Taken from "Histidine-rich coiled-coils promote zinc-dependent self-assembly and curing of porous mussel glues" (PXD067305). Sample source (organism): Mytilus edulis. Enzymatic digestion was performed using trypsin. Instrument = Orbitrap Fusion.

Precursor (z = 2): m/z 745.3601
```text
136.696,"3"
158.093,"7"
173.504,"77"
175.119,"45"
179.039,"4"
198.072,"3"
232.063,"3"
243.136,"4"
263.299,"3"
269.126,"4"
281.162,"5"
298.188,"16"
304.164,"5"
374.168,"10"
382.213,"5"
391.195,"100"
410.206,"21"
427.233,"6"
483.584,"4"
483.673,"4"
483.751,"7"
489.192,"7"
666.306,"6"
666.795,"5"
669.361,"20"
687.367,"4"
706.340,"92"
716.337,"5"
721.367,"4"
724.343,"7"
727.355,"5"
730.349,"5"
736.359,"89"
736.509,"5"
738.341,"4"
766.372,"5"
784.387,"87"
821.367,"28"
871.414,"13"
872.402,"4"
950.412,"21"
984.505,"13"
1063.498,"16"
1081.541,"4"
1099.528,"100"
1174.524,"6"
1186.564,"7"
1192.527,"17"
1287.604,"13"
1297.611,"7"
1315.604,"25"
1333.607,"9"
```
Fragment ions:
175.119	y1 +R
304.164	y2 +E
391.195	y3 +S
706.340	y6 +SLD
821.367	y7 +D
950.412	y8 +E
1063.498	y9 +L
1192.527	y10 +E
298.188	b2 +(fo)-IR
427.233	b3 +E
669.361	b5 +LE
784.387	b6 +D
871.414	b7 +S
984.505	b8 +L
1099.528	b9 +D
1186.564	b10 +S
1315.604	b11 +E
158.093	y1-NH3
374.168	y3-NH3
489.192	y4-NH3
1174.524	y10-H2O
666.306	y11-NH3(2+)
281.162	b2-NH3
410.206	b3-NH3
766.372	b6-H2O
483.751	b8-H2O(2+)
1297.611	b11-H2O
1287.604	a11
736.359	parent-H2O(2+)
243.136	int. EL
Proposed sequence: (fo)-IRELEDSLDSER (0.85)
Modified residues: formylation on the N-terminus
Calculated mass: 1488.7056 Da
Precursor mass error: +0.0 ppm
Bond coverage: 10 of 11
Protein: Paramyosin (MEDL_24660, A0A8S3RM96)
Position in protein: 41-52
Protein's organism: Mytilus edulis
Residues the ladder does not order: I1-R2